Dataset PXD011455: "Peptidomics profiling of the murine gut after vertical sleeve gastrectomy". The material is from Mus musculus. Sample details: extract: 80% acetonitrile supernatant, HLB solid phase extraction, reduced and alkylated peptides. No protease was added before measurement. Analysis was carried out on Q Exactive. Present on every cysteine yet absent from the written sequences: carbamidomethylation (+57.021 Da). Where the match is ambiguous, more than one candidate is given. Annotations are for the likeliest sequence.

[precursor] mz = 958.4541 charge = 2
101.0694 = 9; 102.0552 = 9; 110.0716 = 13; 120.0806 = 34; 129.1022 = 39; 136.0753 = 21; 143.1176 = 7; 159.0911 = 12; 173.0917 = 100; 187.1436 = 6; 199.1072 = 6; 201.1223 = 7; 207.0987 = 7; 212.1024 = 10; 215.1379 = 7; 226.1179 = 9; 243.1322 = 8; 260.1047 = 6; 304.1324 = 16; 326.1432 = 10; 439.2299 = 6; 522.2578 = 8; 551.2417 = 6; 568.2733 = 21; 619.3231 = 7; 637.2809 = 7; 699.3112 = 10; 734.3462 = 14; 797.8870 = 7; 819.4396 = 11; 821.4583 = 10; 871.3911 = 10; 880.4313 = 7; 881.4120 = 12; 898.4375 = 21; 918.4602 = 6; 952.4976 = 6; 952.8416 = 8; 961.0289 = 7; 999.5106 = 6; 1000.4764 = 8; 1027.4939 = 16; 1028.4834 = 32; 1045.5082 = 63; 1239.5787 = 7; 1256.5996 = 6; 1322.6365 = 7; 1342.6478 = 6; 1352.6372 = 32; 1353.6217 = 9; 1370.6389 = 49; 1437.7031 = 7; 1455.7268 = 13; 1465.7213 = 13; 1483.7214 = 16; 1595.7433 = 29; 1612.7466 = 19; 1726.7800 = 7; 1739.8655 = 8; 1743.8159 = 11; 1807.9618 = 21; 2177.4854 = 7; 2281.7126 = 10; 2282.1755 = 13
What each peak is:
m/z 173.0917: y2
m/z 304.1324: y3
m/z 871.3911: y9
m/z 898.4375: b8
m/z 1045.5082: b9
m/z 1256.5996: b11
m/z 1370.6389: b13
m/z 1483.7214: b14
m/z 1612.7466: b15
m/z 1743.8159: b16
m/z 212.1024: b2-H2O
m/z 619.3231: b6-NH3
m/z 734.3462: b7-NH3
m/z 880.4313: b8-H2O
m/z 881.4120: b8-NH3
m/z 1027.4939: b9-H2O
m/z 1028.4834: b9-NH3
m/z 1239.5787: b11-NH3
m/z 1352.6372: b13-H2O
m/z 1353.6217: b13-NH3
m/z 1465.7213: b14-H2O
m/z 1595.7433: b15-NH3
m/z 797.8870: b15-H2O++
m/z 1726.7800: b16-NH3
m/z 101.0694: a1
m/z 1342.6478: a13
m/z 1455.7268: a14
m/z 201.1223: internal-TV
m/z 215.1379: internal-IE-CO
m/z 243.1322: internal-IE
m/z 326.1432: internal-PNGG
m/z 439.2299: internal-PNGGI
m/z 568.2733: internal-PNGGIE
m/z 102.0552: immonium E
m/z 110.0716: immonium H
m/z 120.0806: immonium F
Possible sequences:
- QTVGHLDFFPNGGIEMPG, 90%
Modifications: none
Monoisotopic mass: 1914.8934 Da
Precursor error: +0.1 ppm
Bond coverage: 7 of 17
Protein match: Pancreatic triacylglycerol lipase (Pnlip, Q6P8U6)
Residues: 236-253
Protein's organism: Mus musculus
Measured neutral mass: 1914.894 Da
Order not fixed by the main ion series: Q1-F8, P10-N11, P17-G18